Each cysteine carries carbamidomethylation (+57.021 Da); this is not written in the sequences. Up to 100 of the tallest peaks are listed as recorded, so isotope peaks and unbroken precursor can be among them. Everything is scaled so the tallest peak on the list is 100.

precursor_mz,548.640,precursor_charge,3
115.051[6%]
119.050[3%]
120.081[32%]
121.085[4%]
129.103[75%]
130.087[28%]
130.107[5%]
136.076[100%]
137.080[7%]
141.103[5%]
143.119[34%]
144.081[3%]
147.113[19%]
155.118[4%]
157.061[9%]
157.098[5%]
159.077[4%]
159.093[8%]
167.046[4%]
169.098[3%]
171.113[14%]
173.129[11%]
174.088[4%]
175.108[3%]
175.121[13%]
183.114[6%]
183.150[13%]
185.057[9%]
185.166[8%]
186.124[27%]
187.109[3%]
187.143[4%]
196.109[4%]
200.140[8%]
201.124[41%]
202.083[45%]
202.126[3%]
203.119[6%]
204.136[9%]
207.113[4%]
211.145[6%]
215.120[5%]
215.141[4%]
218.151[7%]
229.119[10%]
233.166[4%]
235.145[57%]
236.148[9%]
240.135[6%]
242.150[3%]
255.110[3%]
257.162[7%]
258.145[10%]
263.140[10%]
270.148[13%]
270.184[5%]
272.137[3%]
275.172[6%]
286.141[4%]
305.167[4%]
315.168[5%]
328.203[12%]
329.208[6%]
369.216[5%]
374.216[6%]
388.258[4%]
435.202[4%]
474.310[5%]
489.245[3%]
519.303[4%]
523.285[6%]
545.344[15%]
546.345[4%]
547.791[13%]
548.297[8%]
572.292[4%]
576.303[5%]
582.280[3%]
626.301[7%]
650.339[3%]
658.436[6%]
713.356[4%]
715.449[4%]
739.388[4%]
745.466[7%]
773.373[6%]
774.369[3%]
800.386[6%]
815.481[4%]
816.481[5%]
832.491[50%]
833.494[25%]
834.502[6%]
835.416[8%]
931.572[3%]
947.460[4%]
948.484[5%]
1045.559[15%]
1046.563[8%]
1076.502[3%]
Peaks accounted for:
- y1+ +K, 147.113
- y2+ +Q, 275.172
- y3+ +L, 388.258
- y4+ +M, 519.303
- y5+ +M, 650.339
- y7+ +AN, 835.416
- y9+ +PI, 1045.559
- y9++, 523.285
- b2+ +SN, 202.083
- b3+ +I, 315.168
- y1-H2O+, 129.103
- y1-NH3+, 130.087
- y2-H2O+, 257.162
- y2-NH3+, 258.145
- b2-NH3+, 185.057
- a2+, 174.088
- y1-H2O+ iso1, 130.107
- y9+ iso1, 1046.563
Sequence: SNIVGKPIANMMLQK (confidence 99%)
Mods: none | Theoretical neutral mass: 1642.8899 Da | Explained intensity: 24% | Bond coverage: 9 of 14 | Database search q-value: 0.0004 | Protein's organism: Kuenenia stuttgartiensis
Likely also present: GIVADIEFSHGATEAK, 3+, precursor 548.95. Ions: b2+ 171.113, y2+ 218.151, b3+ 270.184, y6+ 576.303, y7+ 713.356, y9+ 947.460, y10+ 1076.502

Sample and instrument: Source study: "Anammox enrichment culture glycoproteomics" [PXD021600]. Species listed for the study: Candidatus Kuenenia stuttgartensis and Candidatus Brocadia sapporoensis. Sample details: material: enrichment culture biomass. Proteolysis: trypsin. MS instrument: Q Exactive | fragmentation: HCD.